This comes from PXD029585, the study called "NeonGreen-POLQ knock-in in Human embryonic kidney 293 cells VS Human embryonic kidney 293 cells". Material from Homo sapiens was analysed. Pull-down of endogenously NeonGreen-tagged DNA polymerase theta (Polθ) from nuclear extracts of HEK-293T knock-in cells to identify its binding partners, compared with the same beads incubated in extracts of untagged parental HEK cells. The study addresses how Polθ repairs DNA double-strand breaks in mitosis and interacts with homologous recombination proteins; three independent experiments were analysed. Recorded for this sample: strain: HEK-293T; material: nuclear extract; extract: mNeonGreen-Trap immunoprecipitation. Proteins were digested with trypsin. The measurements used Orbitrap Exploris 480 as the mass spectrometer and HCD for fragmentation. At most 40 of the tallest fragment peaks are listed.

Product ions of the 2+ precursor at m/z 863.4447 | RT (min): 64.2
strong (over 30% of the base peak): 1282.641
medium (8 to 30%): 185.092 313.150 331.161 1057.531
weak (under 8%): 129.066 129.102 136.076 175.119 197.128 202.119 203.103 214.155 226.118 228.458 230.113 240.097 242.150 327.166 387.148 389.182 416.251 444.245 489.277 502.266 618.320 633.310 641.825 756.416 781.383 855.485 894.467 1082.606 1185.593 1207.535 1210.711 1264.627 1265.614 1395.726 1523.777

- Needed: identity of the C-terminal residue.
  R (arginine).

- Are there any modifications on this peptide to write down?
  The answer is no.

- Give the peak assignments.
  y1 175.119 | y5 489.277 | y6 618.320 | y7 781.383 | y8 894.467 | y9 1057.531 | y10 1185.593 | y11 1282.641 | y11 2+ 641.825 | y12 1395.726 | y13 1523.777 | b2 203.103 | b3 331.161 | b4 444.245 | y11-H2O 1264.627 | y11-NH3 1265.614 | y11-NH3 2+ 633.310 | b2-H2O 185.092 | b3-H2O 313.150 | a4 416.251 | TQ-CO internal 202.119 | QI-CO internal 214.155 | PQ internal 226.118 | TQ internal 230.113 | QI internal 242.150 | PQY internal 389.182 | IPQY internal 502.266 | imm. Y 136.076

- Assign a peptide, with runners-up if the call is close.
  1. TTQIPQYLYEGGISR [0.99]

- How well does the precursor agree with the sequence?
  The calculated m/z equals 863.4440; accordingly, the error equals +0.9 ppm.

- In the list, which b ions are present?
  b2, b3 and b4.

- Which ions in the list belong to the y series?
  y1, y5, y6, y7, y8, y9, y10, y11, y12 and y13.